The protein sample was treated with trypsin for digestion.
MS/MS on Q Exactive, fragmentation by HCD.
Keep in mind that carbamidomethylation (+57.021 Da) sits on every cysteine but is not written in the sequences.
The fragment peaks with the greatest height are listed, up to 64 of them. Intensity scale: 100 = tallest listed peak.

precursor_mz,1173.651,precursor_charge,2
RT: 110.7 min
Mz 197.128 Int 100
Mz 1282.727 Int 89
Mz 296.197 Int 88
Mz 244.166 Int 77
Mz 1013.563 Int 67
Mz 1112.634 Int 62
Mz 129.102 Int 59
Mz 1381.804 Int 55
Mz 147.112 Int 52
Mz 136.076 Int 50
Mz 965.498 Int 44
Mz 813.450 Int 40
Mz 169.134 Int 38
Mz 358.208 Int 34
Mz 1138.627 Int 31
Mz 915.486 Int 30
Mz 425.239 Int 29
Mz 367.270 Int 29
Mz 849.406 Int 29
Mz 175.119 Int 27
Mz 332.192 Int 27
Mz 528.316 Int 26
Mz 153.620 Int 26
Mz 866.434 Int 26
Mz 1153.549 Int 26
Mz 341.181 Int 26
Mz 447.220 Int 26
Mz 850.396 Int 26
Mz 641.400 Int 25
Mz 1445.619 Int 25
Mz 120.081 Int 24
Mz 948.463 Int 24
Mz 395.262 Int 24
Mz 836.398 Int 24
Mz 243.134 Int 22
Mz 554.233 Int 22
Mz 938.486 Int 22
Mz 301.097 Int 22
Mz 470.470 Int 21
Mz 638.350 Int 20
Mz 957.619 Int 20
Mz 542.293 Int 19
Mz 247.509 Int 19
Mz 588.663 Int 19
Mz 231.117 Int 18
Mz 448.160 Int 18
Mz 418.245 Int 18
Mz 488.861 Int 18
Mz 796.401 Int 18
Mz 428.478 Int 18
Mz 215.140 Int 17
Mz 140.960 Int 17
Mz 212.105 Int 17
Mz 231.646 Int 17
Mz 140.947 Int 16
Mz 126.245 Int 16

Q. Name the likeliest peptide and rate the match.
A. VPVVENNNVVGIVSLGDLAVNPK (0.99)

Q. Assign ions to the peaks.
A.
* 129.10 = y1-H2O+
* 147.11 = y1+
* 169.13 = a2+
* 197.13 = b2+
* 244.17 = y2+
* 296.20 = b3+
* 341.18 = y3-NH3+
* 358.21 = y3+
* 367.27 = a4+
* 395.26 = b4+
* 425.24 = PVVE internal
* 528.32 = y5+
* 638.35 = b6+
* 641.40 = y6+
* 813.45 = y8+
* 849.41 = b8-NH3+
* 866.43 = b8+
* 948.46 = b9-NH3+
* 965.50 = b9+
* 1013.56 = y10+
* 1112.63 = y11+
* 1282.73 = y13+
* 1381.80 = y14+